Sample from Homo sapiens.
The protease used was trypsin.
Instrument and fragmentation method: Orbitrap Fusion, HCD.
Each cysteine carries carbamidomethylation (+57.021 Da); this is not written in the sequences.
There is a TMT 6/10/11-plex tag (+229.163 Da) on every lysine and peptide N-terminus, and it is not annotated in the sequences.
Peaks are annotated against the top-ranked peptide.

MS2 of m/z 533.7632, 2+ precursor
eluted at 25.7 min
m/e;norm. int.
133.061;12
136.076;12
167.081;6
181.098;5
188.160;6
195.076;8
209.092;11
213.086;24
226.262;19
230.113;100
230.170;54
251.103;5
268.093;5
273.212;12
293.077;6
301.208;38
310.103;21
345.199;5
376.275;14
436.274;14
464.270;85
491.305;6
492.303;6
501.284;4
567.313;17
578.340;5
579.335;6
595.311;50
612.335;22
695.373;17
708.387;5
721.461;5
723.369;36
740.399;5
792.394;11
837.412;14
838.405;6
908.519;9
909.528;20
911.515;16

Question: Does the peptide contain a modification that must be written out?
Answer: Modifications to report: none.

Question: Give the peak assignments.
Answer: 230.113 is y(2)+, 464.270 is b(2)+, 230.170 is tag ion, 595.311 is b(3)+, 301.208 is b(1)+, 723.369 is b(4)+, 213.086 is y(2)-NH3+, 567.313 is a(3)+, 695.373 is a(4)+, 837.412 is b(5)+, 436.274 is a(2)+, 136.076 is immonium Y, 133.061 is y(1)+, 273.212 is a(1)+

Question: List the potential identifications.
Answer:
  AYMQNPN (confidence 0.99)

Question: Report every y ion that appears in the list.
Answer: y1 and y2.

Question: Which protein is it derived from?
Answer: Dynamin-like GTPase OPA1, mitochondrial (OPA1, O60313), residues 424 to 430.

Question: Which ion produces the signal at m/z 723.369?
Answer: m/z 723.369 is due to b(4)+, that is, the first 4 residues (AYMQ), charge 1+.

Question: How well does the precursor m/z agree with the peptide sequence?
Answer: m/z (calc) = 533.7631; error = +0.2 ppm.